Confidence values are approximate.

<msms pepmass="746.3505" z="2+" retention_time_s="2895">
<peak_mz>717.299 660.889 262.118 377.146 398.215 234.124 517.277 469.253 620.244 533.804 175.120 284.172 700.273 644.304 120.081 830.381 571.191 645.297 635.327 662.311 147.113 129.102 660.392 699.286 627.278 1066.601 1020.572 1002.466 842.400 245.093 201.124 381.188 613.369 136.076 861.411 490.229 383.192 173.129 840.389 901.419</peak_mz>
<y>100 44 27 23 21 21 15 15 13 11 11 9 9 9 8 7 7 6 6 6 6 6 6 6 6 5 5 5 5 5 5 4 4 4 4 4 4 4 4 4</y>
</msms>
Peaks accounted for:
  147.113 y1
  284.172 y2
  398.215 y3
  469.253 y4
  620.244 y5
  717.299 y6
  830.381 y7
  901.419 y8
  1002.466 y9
  262.118 b2
  377.146 b3
  490.229 b4
  662.311 b6
  129.102 y1-18
  381.188 y3-17
  700.273 y6-17
  245.093 b2-17
  644.304 b6-18
  234.124 a2
  571.191 internal-PC(triox)ANH
  120.081 imm. F
Candidates:
- NFDLTAIPC(triox)ANHK [0.90]
Formula: C63H98N18O22S
Error: +2.7 ppm
Backbone bonds with an ion: 11 of 12
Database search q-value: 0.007
Taxon: Homo sapiens
Precursor neutral mass: 1490.686 Da
Residues the ladder does not order: N1-F2

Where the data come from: The sample analysed here came from Homo sapiens. Enzyme: trypsin. The fragmentation method was HCD, and the measurements were made on Q Exactive HF.